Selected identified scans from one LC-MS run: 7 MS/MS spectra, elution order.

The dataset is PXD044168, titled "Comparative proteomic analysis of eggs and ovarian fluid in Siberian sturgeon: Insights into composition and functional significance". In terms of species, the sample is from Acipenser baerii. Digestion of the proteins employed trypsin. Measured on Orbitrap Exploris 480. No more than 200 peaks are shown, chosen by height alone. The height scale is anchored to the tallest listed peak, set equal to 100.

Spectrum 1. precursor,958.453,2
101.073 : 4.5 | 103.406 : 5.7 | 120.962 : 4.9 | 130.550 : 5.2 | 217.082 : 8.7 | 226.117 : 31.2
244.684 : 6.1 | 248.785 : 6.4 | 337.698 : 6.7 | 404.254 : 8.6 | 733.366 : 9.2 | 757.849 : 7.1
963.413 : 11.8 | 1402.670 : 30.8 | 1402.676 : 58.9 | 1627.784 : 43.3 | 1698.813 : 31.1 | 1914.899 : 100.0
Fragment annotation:
ion	m/z
y3	404.254
y6	733.366
y8	963.413
y12	1402.670
y14	1627.784
y15	1698.813
b2	217.082
p	1914.899
Top hit: TDAPQPDVKDDAEEKEK selected as M+1
How sure: good, 90%
Close rivals: none found
Formula: C79H127N21O34; Observed mass: 1914.891 Da (M+1 peak)

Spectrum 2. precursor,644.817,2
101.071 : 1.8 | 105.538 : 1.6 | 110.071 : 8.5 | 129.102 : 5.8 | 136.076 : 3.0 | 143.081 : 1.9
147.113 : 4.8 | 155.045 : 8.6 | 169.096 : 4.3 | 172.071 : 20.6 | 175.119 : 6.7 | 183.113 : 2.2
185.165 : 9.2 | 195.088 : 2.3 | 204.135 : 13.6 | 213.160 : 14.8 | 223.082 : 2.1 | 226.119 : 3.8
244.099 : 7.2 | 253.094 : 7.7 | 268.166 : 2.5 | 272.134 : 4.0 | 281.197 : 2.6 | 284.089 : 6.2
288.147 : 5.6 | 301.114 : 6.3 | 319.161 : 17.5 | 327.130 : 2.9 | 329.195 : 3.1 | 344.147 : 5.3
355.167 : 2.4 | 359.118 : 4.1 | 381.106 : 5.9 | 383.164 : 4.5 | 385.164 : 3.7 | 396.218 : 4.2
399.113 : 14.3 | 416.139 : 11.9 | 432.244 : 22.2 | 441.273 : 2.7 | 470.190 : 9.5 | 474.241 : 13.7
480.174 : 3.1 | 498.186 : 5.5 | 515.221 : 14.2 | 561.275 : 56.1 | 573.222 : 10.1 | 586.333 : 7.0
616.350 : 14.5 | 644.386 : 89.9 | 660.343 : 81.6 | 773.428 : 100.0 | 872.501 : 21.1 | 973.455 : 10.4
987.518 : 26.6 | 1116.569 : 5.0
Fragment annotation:
ion	m/z
y1	175.119
y4	474.241
y5	561.275
y6	660.343
y7	773.428
y8	872.501
y9	987.518
y10	1116.569
b2	172.071
b3	301.114
b4	416.139
y2-NH3	272.134
b2-NH3	155.045
b3-NH3	284.089
b4-NH3	399.113
b5-NH3	498.186
int. VI-CO	185.165
int. VI	213.160
int. EDV	344.147
int. NED	359.118
Imm-Q	101.071
Top hit: GNEDVIVSGQNR selected as M+1
How sure: firm, 99%
Close rivals: none found
Formula: C51H86N18O21; Observed mass: 1287.619 Da (M+1 peak)

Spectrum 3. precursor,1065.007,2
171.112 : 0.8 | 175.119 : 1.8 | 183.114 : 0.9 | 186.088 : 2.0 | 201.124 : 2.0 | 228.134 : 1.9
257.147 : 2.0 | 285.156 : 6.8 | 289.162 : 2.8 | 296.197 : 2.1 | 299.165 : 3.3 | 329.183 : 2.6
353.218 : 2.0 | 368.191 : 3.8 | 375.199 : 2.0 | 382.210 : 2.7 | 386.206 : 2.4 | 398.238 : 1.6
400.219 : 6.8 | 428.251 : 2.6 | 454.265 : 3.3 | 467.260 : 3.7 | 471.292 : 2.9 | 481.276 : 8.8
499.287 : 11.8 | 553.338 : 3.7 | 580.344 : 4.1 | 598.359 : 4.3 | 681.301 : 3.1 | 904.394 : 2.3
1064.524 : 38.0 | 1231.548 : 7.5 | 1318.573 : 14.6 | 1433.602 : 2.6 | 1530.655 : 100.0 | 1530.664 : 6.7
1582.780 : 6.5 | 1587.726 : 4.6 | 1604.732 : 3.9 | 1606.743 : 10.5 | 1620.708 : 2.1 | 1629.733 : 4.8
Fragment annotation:
ion	m/z
y1	175.119
y3	375.199
y8	904.394
y11	1231.548
y12	1318.573
y13	1433.602
y14	1530.655
y15	1629.733
b2	201.124
b4	428.251
b5	499.287
b6	598.359
b2-H2O	183.114
b3-H2O	296.197
b5-H2O	481.276
b6-H2O	580.344
b16-H2O	1606.743
a5	471.292
int. AV	171.112
int. NA	186.088
int. IN	228.134
int. NAV	285.156
int. TIN	329.183
int. NAVP	382.210
int. INAV	398.238
int. TINA	400.219
Top hit: VTINAVPDSPTEEEAAEAER selected as M+1
How sure: firm, 99%
Close rivals: none found
Formula: C88H142N24O37; Observed mass: 2127.999 Da (M+1 peak)

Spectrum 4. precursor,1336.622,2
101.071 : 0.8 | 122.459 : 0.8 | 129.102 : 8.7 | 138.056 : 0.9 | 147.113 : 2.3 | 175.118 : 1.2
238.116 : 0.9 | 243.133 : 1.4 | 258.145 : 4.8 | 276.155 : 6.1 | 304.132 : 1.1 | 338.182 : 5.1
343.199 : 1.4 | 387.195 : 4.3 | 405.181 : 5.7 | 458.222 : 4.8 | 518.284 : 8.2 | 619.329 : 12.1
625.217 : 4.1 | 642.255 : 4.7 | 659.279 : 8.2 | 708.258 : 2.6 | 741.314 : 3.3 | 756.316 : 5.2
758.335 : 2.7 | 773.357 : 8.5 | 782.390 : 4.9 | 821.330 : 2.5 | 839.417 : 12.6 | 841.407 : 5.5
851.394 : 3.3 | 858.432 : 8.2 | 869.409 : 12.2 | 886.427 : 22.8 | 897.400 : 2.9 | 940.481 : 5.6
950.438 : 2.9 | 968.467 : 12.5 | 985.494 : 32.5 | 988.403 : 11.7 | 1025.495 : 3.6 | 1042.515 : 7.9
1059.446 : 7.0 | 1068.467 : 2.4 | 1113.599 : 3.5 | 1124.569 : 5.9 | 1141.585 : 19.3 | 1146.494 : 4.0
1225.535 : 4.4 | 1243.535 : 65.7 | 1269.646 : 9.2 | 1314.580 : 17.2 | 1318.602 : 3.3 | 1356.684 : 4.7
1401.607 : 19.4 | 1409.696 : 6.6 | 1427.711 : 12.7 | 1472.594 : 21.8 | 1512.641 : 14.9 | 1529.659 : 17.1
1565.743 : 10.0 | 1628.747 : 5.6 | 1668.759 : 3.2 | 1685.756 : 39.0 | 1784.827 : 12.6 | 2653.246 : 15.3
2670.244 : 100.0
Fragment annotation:
ion	m/z
y1	147.113
y2	276.155
y4	518.284
y5	619.329
y6	782.390
y7	839.417
y8	988.403
y9	1059.446
y10	1146.494
y11	1243.535
y12	1314.580
y13	1401.607
y14	1529.659
y15	1628.747
y16	1685.756
y17	1784.827
b3	343.199
b4	458.222
b8	886.427
b9	985.494
b10	1042.515
b11	1141.585
b12	1269.646
b13	1356.684
b14	1427.711
y1-H2O	129.102
y2-H2O	258.145
y11-H2O	1225.535
y14-NH3	1512.641
b7-NH3	756.316
b8-NH3	869.409
b9-NH3	968.467
b10-NH3	1025.495
b11-NH3	1124.569
b14-H2O	1409.696
b21-NH3++	1068.467
a8	858.432
p	2670.244
int. LE	243.133
Imm-Q	101.071
Top hit: VKDDSNNLVGVQSAPSAC[+45.9877]GYTLEEK selected as M+2
How sure: firm, 99%
Close rivals: none found
Formula: C111H180N30O42S2; Observed mass: 2671.229 Da (M+2 peak)

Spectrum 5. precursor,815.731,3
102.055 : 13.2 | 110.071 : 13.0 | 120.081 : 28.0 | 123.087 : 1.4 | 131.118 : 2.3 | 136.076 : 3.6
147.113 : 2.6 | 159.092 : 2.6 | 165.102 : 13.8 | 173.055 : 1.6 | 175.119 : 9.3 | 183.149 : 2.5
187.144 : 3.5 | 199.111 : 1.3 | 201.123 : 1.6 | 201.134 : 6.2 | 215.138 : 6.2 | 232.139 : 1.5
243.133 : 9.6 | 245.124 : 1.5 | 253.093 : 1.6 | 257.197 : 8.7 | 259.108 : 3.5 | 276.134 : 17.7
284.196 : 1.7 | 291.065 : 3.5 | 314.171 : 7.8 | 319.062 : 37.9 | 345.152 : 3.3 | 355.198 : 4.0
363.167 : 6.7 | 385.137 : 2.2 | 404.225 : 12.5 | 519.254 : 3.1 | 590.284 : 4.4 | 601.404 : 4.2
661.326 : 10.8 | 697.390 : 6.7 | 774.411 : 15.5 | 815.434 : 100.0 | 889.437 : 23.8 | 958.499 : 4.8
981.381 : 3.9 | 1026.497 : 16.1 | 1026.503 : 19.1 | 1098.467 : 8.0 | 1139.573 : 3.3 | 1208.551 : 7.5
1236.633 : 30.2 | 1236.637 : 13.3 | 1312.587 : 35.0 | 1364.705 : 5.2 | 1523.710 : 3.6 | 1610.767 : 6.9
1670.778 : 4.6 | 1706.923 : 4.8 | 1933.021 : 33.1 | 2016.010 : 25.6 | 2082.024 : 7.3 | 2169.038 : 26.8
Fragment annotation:
ion	m/z
y1	175.119
y4	404.225
y5	519.254
y6	590.284
y7	661.326
y8	774.411
y9	889.437
y10	1026.497
y11	1139.573
y12	1236.633
y13	1364.705
y16	1706.923
y18	1933.021
y19	2082.024
y20	2169.038
b2	276.134
b3	363.167
b10	1208.551
b14	1670.778
y2-NH3	245.124
y18-NH3++	958.499
b2-NH3	259.108
b3-H2O	345.152
int. TL-CO	187.144
int. TL	215.138
int. HD	253.093
int. PEK	355.198
int. PEKTLQ	697.390
Imm-E	102.055
Imm-H	110.071
Imm-F	120.081
Top hit: FQSC[+45.9877]PEKTLQPLHDLAADAASR selected as M+1
How sure: firm, 99%
Close rivals: none found
Formula: C104H166N30O34S2; Observed mass: 2444.171 Da (M+1 peak)

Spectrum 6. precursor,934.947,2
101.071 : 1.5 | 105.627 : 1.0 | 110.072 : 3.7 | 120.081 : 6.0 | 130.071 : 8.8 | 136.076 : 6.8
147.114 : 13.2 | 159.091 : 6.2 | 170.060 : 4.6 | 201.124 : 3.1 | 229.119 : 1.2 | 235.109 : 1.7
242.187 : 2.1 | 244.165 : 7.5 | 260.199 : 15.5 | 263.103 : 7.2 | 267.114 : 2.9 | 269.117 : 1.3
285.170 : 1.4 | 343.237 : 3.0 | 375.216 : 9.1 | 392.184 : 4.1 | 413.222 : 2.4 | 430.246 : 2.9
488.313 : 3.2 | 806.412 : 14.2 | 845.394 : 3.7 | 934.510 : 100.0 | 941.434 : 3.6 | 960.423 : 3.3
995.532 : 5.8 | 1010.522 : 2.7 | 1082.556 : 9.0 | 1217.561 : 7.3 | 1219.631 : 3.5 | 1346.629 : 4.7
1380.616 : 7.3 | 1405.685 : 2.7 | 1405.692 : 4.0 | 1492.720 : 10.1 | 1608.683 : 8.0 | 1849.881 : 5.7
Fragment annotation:
ion	m/z
y1	147.114
y2	260.199
y4	488.313
y8	995.532
y9	1082.556
y10	1219.631
y12	1405.685
y13	1492.720
b2	263.103
b12	1380.616
b14	1608.683
y2-H2O	242.187
a2	235.109
int. LS	201.124
int. DL	229.119
int. YID	392.184
Imm-H	110.072
Imm-F	120.081
Imm-Y	136.076
Imm-W	159.091
Top hit: FDLSGEHSGTWYIDLK selected as M+1
How sure: firm, 99%
Close rivals: none found
Formula: C86H122N20O27; Observed mass: 1867.879 Da (M+1 peak)

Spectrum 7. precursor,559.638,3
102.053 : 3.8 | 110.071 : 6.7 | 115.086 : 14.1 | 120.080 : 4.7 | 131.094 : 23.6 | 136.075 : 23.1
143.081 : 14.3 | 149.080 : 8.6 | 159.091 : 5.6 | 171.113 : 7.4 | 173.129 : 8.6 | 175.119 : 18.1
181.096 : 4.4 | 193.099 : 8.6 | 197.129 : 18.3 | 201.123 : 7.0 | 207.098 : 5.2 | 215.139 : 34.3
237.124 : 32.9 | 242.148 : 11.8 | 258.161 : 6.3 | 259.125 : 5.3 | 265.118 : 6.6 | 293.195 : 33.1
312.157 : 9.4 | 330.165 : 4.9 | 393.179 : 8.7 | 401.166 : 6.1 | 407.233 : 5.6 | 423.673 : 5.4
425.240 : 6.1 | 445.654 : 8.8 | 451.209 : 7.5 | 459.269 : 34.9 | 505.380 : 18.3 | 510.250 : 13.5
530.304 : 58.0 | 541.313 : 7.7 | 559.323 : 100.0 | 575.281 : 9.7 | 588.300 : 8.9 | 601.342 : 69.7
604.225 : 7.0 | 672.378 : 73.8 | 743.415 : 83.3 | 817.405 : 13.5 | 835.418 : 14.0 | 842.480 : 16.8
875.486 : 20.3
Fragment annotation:
ion	m/z
y1	175.119
y4	459.269
y5	530.304
y6	601.342
y7	672.378
y8	743.415
y9	842.480
b3	330.165
b8	835.418
b3-H2O	312.157
b4-H2O	425.240
b5-H2O	588.300
b8-H2O	817.405
a1	102.053
a2	215.139
int. AA-CO	115.086
int. AA	143.081
int. AV	171.113
int. IS-CO	173.129
int. IS	201.123
int. AAV	242.148
int. YSAA	393.179
Imm-Y	136.075
Top hit: EISLYSAAVAAAAANVR
How sure: firm, 99%
Close rivals: none found
Formula: C73H121N21O24; Observed mass: 1675.892 Da; Peptide ends: one end was not made by the enzyme